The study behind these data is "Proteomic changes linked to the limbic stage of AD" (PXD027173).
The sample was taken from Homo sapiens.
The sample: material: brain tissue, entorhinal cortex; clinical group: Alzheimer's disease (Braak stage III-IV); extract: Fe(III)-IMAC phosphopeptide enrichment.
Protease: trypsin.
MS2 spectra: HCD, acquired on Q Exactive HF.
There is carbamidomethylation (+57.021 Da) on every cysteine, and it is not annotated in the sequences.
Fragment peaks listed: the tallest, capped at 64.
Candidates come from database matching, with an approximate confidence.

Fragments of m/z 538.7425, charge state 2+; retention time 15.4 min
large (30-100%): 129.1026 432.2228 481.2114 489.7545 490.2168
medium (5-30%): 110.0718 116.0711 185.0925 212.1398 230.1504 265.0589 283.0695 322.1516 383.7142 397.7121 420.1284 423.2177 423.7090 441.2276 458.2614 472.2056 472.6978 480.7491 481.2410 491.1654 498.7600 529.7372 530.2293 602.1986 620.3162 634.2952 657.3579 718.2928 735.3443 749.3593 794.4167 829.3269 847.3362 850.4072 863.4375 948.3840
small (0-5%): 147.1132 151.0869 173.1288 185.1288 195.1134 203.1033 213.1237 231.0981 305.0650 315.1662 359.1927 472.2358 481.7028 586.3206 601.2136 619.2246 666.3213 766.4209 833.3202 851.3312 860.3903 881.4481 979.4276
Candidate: KTEVQAHS[Phospho]P (0.99)
Mods: phosphorylation on S8 | Molecular formula: C42H70N13O18P | Monoisotopic mass: 1075.4699 Da | Backbone bonds with an ion: 8 of 8 | Protein: Microtubule-associated protein 2 (MAP2, P11137) | Location: 1473-1481 | Stretches of unproven order: none
Assigned peaks: y1 at 116.0711, y2 at 283.0695, y3 at 420.1284, y4 at 491.1654, y5 at 619.2246, y6 at 718.2928, y7 at 847.3362, y8 at 948.3840, b2 at 230.1504, b3 at 359.1927, b4 at 458.2614, b5 at 586.3206, b6 at 657.3579, b7 at 794.4167, b7 2+ at 397.7121, b8 2+ at 481.2114, y2-H3PO4 at 185.0925, y2-H2O at 265.0589, y3-H3PO4 at 322.1516, y5-H2O at 601.2136, y5-NH3 at 602.1986, y6-H3PO4 at 620.3162, y7-H3PO4 at 749.3593, y7-H2O at 829.3269, y8-H3PO4 at 850.4072, b2-H2O at 212.1398, b2-NH3 at 213.1237, b8-H3PO4 at 863.4375, b8-H3PO4 2+ at 432.2228, b8-H2O 2+ at 472.2056, b8-NH3 2+ at 472.6978, a7 at 766.4209, p-H3PO4 2+ at 489.7545, p-H2O 2+ at 529.7372, p-NH3 2+ at 530.2293, int. TE-CO at 203.1033, int. TE at 231.0981, int. HS[Phospho] at 305.0650, imm H at 110.0718